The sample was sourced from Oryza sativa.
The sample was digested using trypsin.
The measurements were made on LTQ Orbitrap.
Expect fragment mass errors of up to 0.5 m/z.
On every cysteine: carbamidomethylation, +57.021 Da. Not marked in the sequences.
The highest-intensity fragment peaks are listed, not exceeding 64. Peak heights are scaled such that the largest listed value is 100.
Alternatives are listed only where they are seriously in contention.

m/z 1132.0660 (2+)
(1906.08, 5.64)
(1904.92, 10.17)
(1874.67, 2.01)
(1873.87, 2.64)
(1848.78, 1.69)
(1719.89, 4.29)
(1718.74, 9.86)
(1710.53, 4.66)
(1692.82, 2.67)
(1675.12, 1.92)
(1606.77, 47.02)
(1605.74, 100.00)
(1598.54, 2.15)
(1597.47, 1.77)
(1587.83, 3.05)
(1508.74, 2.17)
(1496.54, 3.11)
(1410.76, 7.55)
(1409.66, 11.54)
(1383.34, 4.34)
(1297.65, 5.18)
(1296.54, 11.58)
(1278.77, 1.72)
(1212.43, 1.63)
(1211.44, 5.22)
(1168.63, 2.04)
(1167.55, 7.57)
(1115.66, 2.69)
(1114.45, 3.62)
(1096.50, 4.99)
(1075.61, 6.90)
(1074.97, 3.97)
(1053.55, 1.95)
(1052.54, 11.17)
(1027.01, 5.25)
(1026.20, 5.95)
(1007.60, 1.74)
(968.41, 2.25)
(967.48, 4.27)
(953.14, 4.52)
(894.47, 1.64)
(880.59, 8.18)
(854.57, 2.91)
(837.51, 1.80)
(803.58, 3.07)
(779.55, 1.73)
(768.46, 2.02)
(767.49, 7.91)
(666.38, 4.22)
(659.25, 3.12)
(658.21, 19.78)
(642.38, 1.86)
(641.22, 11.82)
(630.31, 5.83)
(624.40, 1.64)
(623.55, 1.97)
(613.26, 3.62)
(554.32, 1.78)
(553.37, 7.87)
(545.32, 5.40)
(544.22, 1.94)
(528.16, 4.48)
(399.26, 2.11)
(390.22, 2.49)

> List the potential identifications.
NPFGEIPVLEDGDLTLYQSR
Conf.: confident

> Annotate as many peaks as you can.
390.22 = y(3), 399.26 = b(4)-NH3, 528.16 = b(5)-NH3, 545.32 = b(5), 553.37 = y(4), 554.32 = y(4)+i, 630.31 = a(6), 641.22 = b(6)-NH3, 642.38 = b(6)-NH3+i, 658.21 = b(6), 659.25 = b(6)+i, 666.38 = y(5), 767.49 = y(6), 768.46 = y(6)+i, 803.58 = y(14)²⁺, 854.57 = b(8), 880.59 = y(7), 953.14 = y(17)²⁺, 967.48 = b(9), 968.41 = b(9)+i, 1052.54 = y(9), 1053.55 = y(9)+i, 1074.97 = y(19)²⁺, 1096.50 = b(10), 1167.55 = y(10), 1168.63 = y(10)+i, 1211.44 = b(11), 1212.43 = b(11)+i, 1296.54 = y(11), 1297.65 = y(11)+i, 1409.66 = y(12), 1410.76 = y(12)+i, 1496.54 = b(14), 1508.74 = y(13), 1587.83 = y(14)-H2O, 1605.74 = y(14), 1606.77 = y(14)+i, 1692.82 = b(16)-H2O, 1718.74 = y(15), 1719.89 = y(15)+i, 1873.87 = b(17), 1874.67 = b(17)+i, 1904.92 = y(17), 1906.08 = y(17)+i

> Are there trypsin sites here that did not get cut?
Zero missed sites.

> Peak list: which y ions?
y3, y4, y5, y6, y7, y9, y10, y11, y12, y13, y14, y15, y17 and y19.

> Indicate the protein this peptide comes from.
glutathione transferase (Os01g0369700, A0A0P0V353), residues 65 to 84 (not unique: other genes encoding it, 2).

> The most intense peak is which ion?
What appears at m/z 1605.74 is y(14), namely the last 14 residues (PVLEDGDLTLYQSR), charge 1+.